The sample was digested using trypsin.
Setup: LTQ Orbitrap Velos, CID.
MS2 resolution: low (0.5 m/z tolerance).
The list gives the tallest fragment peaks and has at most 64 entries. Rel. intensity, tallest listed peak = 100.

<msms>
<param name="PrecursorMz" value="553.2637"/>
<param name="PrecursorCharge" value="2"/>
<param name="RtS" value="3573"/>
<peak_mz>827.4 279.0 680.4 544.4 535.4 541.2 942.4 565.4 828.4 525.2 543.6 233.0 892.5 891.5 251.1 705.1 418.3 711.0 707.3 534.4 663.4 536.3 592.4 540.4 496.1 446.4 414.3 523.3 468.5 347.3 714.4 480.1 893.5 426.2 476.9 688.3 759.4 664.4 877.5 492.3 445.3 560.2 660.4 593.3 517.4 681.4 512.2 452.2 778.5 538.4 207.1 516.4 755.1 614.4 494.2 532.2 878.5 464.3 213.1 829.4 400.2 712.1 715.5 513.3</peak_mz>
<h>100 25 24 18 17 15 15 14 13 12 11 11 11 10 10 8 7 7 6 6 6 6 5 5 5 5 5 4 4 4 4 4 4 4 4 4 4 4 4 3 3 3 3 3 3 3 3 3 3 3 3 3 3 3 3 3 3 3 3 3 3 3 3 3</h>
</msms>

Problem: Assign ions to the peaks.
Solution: y3 347.3; y4 418.3; y5 565.4; y6 680.4; y7 827.4; y8 942.4; b2 279.0; b3 426.2; b4 541.2; b5 688.3; b6 759.4; y4-H2O 400.2; y6-NH3 663.4; a2 251.1; p-H2O^2 544.4; y6+i 681.4; y7+i 828.4

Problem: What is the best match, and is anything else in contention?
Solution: YDFDFATVK
Assignment confidence: 0.99
Runners-up: none

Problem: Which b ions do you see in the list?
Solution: b2, b3, b4, b5 and b6.

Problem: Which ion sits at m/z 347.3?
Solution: The ion y3 gives the peak at m/z 347.3; it corresponds to the last 3 residues (TVK), charge 1+.

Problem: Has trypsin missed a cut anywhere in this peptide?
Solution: The peptide contains none.